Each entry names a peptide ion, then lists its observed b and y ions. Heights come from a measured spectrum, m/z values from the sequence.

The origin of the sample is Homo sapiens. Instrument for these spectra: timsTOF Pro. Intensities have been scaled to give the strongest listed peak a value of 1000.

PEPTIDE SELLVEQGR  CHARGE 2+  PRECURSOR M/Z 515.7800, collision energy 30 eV
  (217.0819,343) (b2+)
  (330.1660,454) (b3+)
  (360.1990,175) (y3+)
  (443.2500,358) (b4+)
  (489.2416,671) (y4+)
  (588.3100,1000) (y5+)
  (701.3940,938) (y6+)
  (814.4781,180) (y7+)
  (943.5208,81) (y8+)

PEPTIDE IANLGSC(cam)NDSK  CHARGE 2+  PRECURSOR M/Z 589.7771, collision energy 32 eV
  (234.1448,74) (y2+)
  (299.1714,203) (b3+)
  (349.1718,188) (y3+)
  (412.2554,113) (b4+)
  (463.2147,214) (y4+)
  (469.2769,116) (b5+)
  (556.3090,60) (b6+)
  (623.2454,267) (y5+)
  (710.2774,336) (y6+)
  (716.3396,65) (b7+)
  (767.2988,1000) (y7+)
  (880.3829,359) (y8+)
  (945.4095,65) (b9+)
  (994.4258,411) (y9+)
  (1065.4629,243) (y10+)

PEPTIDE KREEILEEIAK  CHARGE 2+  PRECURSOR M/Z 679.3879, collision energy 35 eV
  (218.1499,572) (y2+)
  (460.2766,1000) (y4+)
  (543.2885,572) (b4+)
  (702.4033,223) (y6+)
  (769.4567,452) (b6+)
  (815.4873,554) (y7+)
  (898.4993,392) (b7+)
  (1027.5419,668) (b8+)
  (1140.6259,325) (b9+)
  (1211.6631,446) (b10+)

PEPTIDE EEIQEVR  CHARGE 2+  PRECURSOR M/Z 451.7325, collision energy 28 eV
  (259.0925,276) (b2+)
  (274.1874,311) (y2+)
  (403.2299,243) (y3+)
  (531.2885,1000) (y4+)
  (644.3726,698) (y5+)
  (773.4152,267) (y6+)

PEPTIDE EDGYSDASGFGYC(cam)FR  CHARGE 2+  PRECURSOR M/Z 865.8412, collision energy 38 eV
  (465.1616,667) (b4+)
  (482.2180,482) (y3+)
  (552.1936,438) (b5+)
  (645.2814,807) (y4+)
  (667.2206,298) (b6+)
  (702.3028,1000) (y5+)
  (738.2577,570) (b7+)
  (825.2897,377) (b8+)
  (849.3712,202) (y6+)
  (906.3927,947) (y7+)
  (993.4247,895) (y8+)
  (1029.3796,903) (b10+)
  (1064.4618,395) (y9+)
  (1179.4888,869) (y10+)
  (1266.5208,903) (y11+)

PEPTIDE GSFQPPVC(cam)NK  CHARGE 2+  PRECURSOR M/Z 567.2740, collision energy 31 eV
  (420.1878,1000) (b4+)
  (421.1864,597) (y3+)
  (617.3076,671) (y5+)
  (714.3604,731) (y6+)
  (842.4189,624) (y7+)

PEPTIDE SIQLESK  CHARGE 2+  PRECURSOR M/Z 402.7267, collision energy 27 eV
  (234.1448,579) (y2+)
  (329.1819,164) (b3+)
  (363.1874,331) (y3+)
  (476.2715,481) (y4+)
  (571.3086,235) (b5+)
  (604.3301,1000) (y5+)
  (717.4141,388) (y6+)

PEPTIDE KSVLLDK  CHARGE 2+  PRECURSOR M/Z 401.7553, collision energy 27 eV
  (262.1397,473) (y2+)
  (375.2238,215) (y3+)
  (428.2867,240) (b4+)
  (488.3079,317) (y4+)
  (587.3763,421) (y5+)
  (656.3978,205) (b6+)
  (674.4083,1000) (y6+)

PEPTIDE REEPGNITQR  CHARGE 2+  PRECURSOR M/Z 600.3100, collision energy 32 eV
  (415.1936,844) (b3+)
  (569.2678,469) (b5+)
  (683.3107,1000) (b6+)
  (785.4265,583) (y7+)
  (897.4424,688) (b8+)
  (914.4690,562) (y8+)
  (1025.5011,479) (b9+)
  (1043.5116,938) (y9+)

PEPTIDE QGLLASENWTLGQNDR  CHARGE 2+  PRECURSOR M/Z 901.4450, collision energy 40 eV
  (290.1459,374) (y2+)
  (299.1714,393) (b3+)
  (404.1888,241) (y3+)
  (412.2554,144) (b4+)
  (483.2926,350) (b5+)
  (532.2474,35) (y4+)
  (589.2689,926) (y5+)
  (699.3672,463) (b7+)
  (702.3529,424) (y6+)
  (803.4006,1000) (y7+)
  (813.4101,234) (b8+)
  (989.4799,307) (y8+)
  (999.4894,167) (b9+)
  (1100.5371,218) (b10+)
  (1103.5228,296) (y9+)
  (1232.5654,136) (y10+)
  (1319.5974,300) (y11+)
  (1390.6345,343) (y12+)
  (1503.7186,171) (y13+)

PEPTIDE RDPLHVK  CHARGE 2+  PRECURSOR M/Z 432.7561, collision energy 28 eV
  (246.1812,489) (y2+)
  (272.1353,378) (b2+)
  (369.1881,789) (b3+)
  (383.2401,556) (y3+)
  (482.2722,1000) (b4+)
  (496.3242,505) (y4+)
  (593.3770,728) (y5+)
  (619.3311,633) (b5+)
  (718.3995,461) (b6+)